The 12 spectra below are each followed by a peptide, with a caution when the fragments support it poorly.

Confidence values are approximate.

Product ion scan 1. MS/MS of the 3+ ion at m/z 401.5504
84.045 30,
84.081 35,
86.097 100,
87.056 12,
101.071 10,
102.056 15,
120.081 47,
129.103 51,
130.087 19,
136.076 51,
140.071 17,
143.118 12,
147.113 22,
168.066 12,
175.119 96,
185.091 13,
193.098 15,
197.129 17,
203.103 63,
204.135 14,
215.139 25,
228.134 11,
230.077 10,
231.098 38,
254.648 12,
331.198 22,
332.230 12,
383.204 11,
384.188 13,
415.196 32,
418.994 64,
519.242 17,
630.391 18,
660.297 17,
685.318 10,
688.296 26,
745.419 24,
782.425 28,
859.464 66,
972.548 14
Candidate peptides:
1. TEINDANLK[Carbamidomethyl]K 75%
Marked peaks: 84.045: immonium E-H2O, 84.081: immonium K-NH3, 86.097: immonium L/I, 87.056: immonium N, 102.056: immonium E, 129.103: y1-H2O, 130.087: y1-NH3, 147.113: y1, 203.103: a2, 231.098: b2, 332.230: y2, 630.391: y5, 745.419: y6, 859.464: y7, 972.548: y8

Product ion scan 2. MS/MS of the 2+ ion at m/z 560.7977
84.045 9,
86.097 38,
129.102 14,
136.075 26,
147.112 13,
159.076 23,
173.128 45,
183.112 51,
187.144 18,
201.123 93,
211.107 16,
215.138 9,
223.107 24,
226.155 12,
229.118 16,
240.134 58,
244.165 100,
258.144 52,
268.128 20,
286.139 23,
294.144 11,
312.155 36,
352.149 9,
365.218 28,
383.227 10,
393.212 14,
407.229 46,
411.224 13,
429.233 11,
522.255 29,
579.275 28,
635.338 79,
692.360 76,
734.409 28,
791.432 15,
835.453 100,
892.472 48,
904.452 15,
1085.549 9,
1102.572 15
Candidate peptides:
1. EVTVID[Carbamidomethyl]YPK 70%
Marked peaks: 84.045: immonium E-H2O, 86.097: immonium L/I, 129.102: y1-H2O, 136.075: immonium Y, 147.112: y1, 201.123: a2, 211.107: b2-H2O, 226.155: y2-H2O, 229.118: b2, 244.165: y2, 258.144: int. ID[Carbamidomethyl]-CO, 286.139: int. ID[Carbamidomethyl], 312.155: b3-H2O, 407.229: y3, 411.224: b4-H2O, 429.233: b4, 579.275: y4, 692.360: y5, 791.432: y6, 892.472: y7

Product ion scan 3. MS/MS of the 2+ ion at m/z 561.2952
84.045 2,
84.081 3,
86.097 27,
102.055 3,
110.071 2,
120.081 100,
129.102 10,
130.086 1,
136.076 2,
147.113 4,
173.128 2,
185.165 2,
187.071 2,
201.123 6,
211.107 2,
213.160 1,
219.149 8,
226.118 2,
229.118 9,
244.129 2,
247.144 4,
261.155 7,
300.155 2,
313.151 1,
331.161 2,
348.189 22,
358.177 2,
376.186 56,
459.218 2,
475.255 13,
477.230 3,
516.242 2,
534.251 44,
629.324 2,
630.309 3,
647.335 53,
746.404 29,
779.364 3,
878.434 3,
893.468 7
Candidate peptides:
1. [Formyl]-SLFVLGESNK 90%
PTMs: formylation on the N-terminus
Error: -0.5 ppm
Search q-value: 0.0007
Marked peaks: 84.045: immonium E-H2O, 84.081: immonium K-NH3, 86.097: immonium L/I, 102.055: immonium E, 120.081: immonium F, 129.102: y1-H2O, 130.086: y1-NH3, 147.113: y1, 185.165: int. VL-CO, 187.071: int. GE, 201.123: a2, 211.107: b2-H2O, 213.160: int. VL, 219.149: int. FV-CO, 229.118: b2, 244.129: y2-NH3, 247.144: int. FV, 261.155: y2, 300.155: int. LGE, 331.161: y3-NH3, 348.189: y3, 358.177: b3-H2O, 376.186: b3, 459.218: y4-H2O, 475.255: b4, 477.230: y4, 516.242: y5-H2O, 534.251: y5, 629.324: y6-H2O, 630.309: y6-NH3, 647.335: y6, 746.404: y7, 893.468: y8

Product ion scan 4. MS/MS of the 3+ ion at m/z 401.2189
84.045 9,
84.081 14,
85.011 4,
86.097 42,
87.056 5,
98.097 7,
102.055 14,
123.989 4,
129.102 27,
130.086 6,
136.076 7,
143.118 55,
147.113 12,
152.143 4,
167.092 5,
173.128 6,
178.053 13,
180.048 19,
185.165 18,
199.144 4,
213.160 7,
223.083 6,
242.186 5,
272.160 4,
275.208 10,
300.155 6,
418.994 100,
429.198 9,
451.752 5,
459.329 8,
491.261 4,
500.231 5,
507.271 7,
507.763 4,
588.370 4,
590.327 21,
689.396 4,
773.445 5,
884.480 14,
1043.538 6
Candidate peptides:
1. IE[Carbamidomethyl]EANEALKK 40%
2. [Carbamidomethyl]-IEEANEALKK 35%
The doubt is over which residue is modified.
Marked peaks for the leading candidate: 84.045: immonium E-H2O, 84.081: immonium K-NH3, 86.097: immonium L/I, 87.056: immonium N, 102.055: immonium E, 129.102: y1-H2O, 130.086: y1-NH3, 147.113: y1, 272.160: a2, 275.208: y2, 300.155: b2, 429.198: b3, 451.752: y8++, 459.329: y4, 500.231: b4, 588.370: y5, 773.445: y7, 884.480: y8-H2O

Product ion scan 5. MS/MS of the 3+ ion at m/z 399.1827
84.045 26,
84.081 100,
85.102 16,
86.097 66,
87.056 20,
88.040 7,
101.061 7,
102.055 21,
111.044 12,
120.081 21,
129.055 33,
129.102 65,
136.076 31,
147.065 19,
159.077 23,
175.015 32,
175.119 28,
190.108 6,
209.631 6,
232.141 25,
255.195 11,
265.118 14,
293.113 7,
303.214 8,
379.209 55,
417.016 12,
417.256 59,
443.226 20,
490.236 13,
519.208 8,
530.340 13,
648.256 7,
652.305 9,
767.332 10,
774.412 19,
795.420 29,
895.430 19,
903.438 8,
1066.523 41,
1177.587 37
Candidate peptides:
1. NGEKDSE[Carbamidomethyl]FGR 70%
Marked peaks: 84.045: immonium E-H2O, 84.081: immonium K-NH3, 87.056: a1, 88.040: immonium D, 102.055: immonium E, 120.081: immonium F, 175.119: y1, 190.108: y3++, 232.141: y2, 379.209: y3, 652.305: y5, 767.332: y6, 895.430: y7

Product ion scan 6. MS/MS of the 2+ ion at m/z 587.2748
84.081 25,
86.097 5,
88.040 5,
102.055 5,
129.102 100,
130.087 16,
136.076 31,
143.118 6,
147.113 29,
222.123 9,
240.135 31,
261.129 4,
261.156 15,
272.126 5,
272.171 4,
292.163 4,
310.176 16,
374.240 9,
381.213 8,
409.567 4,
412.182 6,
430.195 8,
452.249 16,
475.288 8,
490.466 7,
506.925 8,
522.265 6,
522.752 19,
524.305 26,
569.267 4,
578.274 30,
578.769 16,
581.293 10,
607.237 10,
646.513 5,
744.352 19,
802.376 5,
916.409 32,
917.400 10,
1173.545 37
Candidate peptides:
1. EKD[Carbamidomethyl]YEAAYK 75%
Marked peaks: 84.081: immonium K-NH3, 102.055: a1, 129.102: y1-H2O, 130.087: y1-NH3, 136.076: immonium Y, 147.113: y1, 240.135: b2-H2O, 272.126: int. EAA, 310.176: y2, 381.213: y3, 412.182: b3-H2O, 430.195: b3, 452.249: y4, 522.752: y8++, 578.274: prec-H2O++, 578.769: prec-NH3++, 581.293: y5, 744.352: y6, 916.409: y7, 1173.545: prec

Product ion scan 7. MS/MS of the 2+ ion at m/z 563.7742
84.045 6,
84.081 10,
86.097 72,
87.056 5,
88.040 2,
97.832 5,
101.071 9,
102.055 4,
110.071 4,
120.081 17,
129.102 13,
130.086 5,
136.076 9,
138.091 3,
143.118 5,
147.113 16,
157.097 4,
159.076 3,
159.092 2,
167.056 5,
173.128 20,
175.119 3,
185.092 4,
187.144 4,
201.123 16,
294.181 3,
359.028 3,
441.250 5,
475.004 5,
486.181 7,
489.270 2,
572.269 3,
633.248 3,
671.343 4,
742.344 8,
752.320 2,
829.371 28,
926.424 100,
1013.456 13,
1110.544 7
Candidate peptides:
1. ISPSED[Carbamidomethyl]FFK 40%
2. ISPSE[Carbamidomethyl]DFFK 35%
The doubt is over which residue is modified.
Marked peaks for the leading candidate: 84.045: immonium E-H2O, 84.081: immonium K-NH3, 86.097: immonium L/I, 102.055: immonium E, 120.081: immonium F, 129.102: y1-H2O, 130.086: y1-NH3, 147.113: y1, 157.097: int. SP-CO, 173.128: a2, 185.092: int. SP, 201.123: b2, 294.181: y2, 441.250: y3, 486.181: int. PSED[Carbamidomethyl], 633.248: int. PSED[Carbamidomethyl]F, 742.344: y5, 829.371: y6, 926.424: y7, 1013.456: y8

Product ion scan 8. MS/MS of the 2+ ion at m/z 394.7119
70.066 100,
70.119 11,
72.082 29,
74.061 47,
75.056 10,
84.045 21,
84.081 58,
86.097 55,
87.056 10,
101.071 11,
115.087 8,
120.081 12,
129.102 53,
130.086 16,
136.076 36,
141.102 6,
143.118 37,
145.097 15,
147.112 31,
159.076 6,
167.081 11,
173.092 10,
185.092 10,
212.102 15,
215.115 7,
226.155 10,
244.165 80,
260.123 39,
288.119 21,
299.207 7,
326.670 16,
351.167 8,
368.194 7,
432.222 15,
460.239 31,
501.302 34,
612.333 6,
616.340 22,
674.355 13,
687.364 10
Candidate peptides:
1. [Carbamidomethyl]-TEASVPK 50%
2. TE[Carbamidomethyl]ASVPK 15%
The doubt is over which residue is modified.
Marked peaks for the leading candidate: 70.066: immonium P, 72.082: immonium V, 74.061: immonium T, 84.045: immonium E-H2O, 84.081: immonium K-NH3, 129.102: y1-H2O, 130.086: y1-NH3, 147.112: y1, 159.076: b1, 226.155: y2-H2O, 244.165: y2, 260.123: a2, 288.119: b2, 501.302: y5, 612.333: y6-H2O

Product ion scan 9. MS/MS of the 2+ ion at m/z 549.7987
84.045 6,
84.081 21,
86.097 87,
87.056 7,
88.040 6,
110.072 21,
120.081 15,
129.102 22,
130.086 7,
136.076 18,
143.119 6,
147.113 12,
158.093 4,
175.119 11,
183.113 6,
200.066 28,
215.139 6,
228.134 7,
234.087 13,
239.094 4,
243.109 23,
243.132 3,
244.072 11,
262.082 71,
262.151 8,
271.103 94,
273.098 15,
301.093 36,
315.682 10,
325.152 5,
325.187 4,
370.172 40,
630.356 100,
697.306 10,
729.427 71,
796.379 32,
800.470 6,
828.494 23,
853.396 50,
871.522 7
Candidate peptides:
1. [Formyl]-GNAVVPLTGSR 85%
PTMs: formylation on the N-terminus
Error: -0.1 ppm
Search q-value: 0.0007
Marked peaks: 86.097: immonium L/I, 87.056: immonium N, 158.093: y1-NH3, 175.119: y1, 200.066: b2, 215.139: int. LT, 243.109: a3, 262.151: y2, 271.103: b3, 315.682: y6++, 370.172: b4, 630.356: y6, 729.427: y7, 828.494: y8

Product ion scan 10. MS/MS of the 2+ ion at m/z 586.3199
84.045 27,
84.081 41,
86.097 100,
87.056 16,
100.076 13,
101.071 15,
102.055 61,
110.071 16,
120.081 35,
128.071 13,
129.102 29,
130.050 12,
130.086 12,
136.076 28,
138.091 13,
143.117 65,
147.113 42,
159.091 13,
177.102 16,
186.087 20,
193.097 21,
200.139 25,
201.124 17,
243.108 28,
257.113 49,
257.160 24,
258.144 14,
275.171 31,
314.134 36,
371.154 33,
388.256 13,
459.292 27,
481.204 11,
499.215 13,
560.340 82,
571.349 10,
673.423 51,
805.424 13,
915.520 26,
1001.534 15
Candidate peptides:
1. [Formyl]-VEGGQITAIQK 90%
PTMs: formylation on the N-terminus
Error: +0.7 ppm
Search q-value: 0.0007
Marked peaks: 84.045: immonium E-H2O, 84.081: immonium K-NH3, 86.097: immonium L/I, 100.076: a1, 101.071: immonium Q, 102.055: immonium E, 128.071: b1, 129.102: y1-H2O, 130.086: y1-NH3, 147.113: y1, 186.087: int. GQ, 243.108: int. GGQ, 257.113: b2, 257.160: y2-H2O, 258.144: y2-NH3, 275.171: y2, 314.134: b3, 371.154: b4, 388.256: y3, 459.292: y4, 481.204: b5-H2O, 499.215: b5, 560.340: y5, 673.423: y6, 915.520: y9

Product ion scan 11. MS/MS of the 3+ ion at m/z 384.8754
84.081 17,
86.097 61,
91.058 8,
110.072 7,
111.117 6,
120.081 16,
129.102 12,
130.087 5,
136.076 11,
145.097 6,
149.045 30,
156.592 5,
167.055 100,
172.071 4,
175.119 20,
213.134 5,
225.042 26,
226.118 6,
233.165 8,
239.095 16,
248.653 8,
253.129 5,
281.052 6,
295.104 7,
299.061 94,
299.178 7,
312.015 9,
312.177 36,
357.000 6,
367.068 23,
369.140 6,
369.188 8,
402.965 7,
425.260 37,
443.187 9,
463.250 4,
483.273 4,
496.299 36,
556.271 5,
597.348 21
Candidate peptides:
1. [Formyl]-NKDGLTALHR 85%
PTMs: formylation on the N-terminus
Error: -0.3 ppm
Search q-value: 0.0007
Marked peaks: 84.081: immonium K-NH3, 86.097: immonium L/I, 110.072: immonium H, 136.076: b2++, 156.592: y2++, 175.119: y1, 213.134: y3++, 248.653: y4++, 253.129: b2-H2O, 299.178: y5++, 312.177: y2, 369.140: b3-NH3, 425.260: y3, 443.187: b4, 496.299: y4, 556.271: b5, 597.348: y5

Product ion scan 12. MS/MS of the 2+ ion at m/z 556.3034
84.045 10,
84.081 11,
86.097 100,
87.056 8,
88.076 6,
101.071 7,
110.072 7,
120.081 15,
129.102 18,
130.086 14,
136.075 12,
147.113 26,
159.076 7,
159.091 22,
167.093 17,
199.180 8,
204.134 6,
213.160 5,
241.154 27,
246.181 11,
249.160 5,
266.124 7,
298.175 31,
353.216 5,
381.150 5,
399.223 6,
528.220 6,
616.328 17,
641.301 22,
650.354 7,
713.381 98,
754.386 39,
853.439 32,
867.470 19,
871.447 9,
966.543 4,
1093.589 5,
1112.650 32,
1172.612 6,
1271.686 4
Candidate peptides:
1. [Formyl]-LVGTPPESVGK 85%
PTMs: formylation on the N-terminus
Error: +0.1 ppm
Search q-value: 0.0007
Marked peaks: 84.045: immonium E-H2O, 84.081: immonium K-NH3, 86.097: immonium L/I, 129.102: y1-H2O, 130.086: y1-NH3, 147.113: y1, 159.076: int. GT, 204.134: y2, 213.160: a2, 241.154: b2, 298.175: b3, 399.223: b4, 616.328: y6, 713.381: y7, 853.439: y9-H2O, 871.447: y9

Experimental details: The specimen is from Flavobacterium johnsoniae. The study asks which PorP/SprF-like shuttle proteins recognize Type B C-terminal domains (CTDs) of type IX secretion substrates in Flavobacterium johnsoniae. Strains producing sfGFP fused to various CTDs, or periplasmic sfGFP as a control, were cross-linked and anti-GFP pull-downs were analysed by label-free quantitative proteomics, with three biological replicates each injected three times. Proteins were proteolysed with trypsin. Data were collected on Q Exactive Plus. Fragment peaks have been charge-reduced to 1+ wherever their charge could be determined.